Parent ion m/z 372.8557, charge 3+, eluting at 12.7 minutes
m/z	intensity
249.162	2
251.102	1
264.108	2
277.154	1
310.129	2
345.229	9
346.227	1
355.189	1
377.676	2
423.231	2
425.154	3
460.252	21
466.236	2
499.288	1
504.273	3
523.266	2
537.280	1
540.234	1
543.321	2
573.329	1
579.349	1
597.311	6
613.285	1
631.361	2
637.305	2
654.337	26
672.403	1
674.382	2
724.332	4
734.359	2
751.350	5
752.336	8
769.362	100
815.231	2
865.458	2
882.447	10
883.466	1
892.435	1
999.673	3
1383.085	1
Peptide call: AYIN[Deamidated]GHDLGR, probability 99%
Molecular formula: C48H73N15O16; Calculated mass: 1115.5360 Da; Error: +8.3 ppm; Backbone bonds with an ion: 7 of 9; Residues whose order the peaks leave open: L8-R10
Ion assignments: 249.162 is int YI-CO | 277.154 is int YI | 345.229 is y3 | 460.252 is y4 | 523.266 is y9^2 | 597.311 is y5 | 637.305 is y6-NH3 | 654.337 is y6 | 751.350 is y7-H2O | 752.336 is y7-NH3 | 769.362 is y7 | 882.447 is y8

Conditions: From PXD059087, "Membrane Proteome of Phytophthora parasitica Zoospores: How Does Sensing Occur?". Sample: Phytophthora nicotianae. Sample conditions: material: zoospore flagella membrane fraction; time: zoospore stage; medium: V8 liquid medium, then 2% water agar for 7 days, zoospores released in water; extract: membrane-enriched (Mem-PER), SDS-PAGE gel band in-gel tryptic digest. Protease used: trypsin. The spectra were recorded on timsTOF Pro.